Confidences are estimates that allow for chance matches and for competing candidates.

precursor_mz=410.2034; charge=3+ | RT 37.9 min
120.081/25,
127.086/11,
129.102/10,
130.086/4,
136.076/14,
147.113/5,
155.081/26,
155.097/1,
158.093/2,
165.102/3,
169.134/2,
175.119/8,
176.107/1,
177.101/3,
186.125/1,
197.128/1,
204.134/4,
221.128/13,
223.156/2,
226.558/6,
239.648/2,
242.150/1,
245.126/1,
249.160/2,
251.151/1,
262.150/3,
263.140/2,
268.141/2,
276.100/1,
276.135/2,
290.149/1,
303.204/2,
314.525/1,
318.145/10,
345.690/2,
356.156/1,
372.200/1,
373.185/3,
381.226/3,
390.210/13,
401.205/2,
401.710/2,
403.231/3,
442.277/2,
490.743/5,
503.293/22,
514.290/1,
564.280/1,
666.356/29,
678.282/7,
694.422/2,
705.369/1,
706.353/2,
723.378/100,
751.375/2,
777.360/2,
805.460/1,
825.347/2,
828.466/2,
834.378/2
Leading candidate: TFGFSRDDVGK
Estimated probability: 90%
Next best: n/a
Modified residues: none
Chemical formula: C54H81N15O18
Calculated monoisotopic mass: 1227.5884 Da
Share of listed intensity explained: 19%
Cleavages seen: 5 of 10
Protein: Pyruvate, phosphate dikinase (Ferpe_0884, H9UBV4)
Residues: 780-790
Observed mass: 1227.588 Da
Cleavage: one end was not made by the enzyme
Fragment matches:
| m/z | ion |
|---|---|
| 147.113 | y1 |
| 204.134 | y2 |
| 303.204 | y3 |
| 490.743 | y9++ |
| 564.280 | y10++ |
| 129.102 | y1-H2O |
| 130.086 | y1-NH3 |
| 186.125 | y2-H2O |
| 401.205 | y4-NH3 |
| 221.128 | a2 |
| 120.081 | Imm-F |

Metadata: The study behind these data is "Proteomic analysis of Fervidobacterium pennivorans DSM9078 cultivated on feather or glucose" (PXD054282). The sample analysed here came from Fervidobacterium pennivorans DSM 9078. Sample conditions: strain: DSM 9078; genome: CP003260. Enzyme used for proteolysis: trypsin. Data acquired on Orbitrap Exploris 480.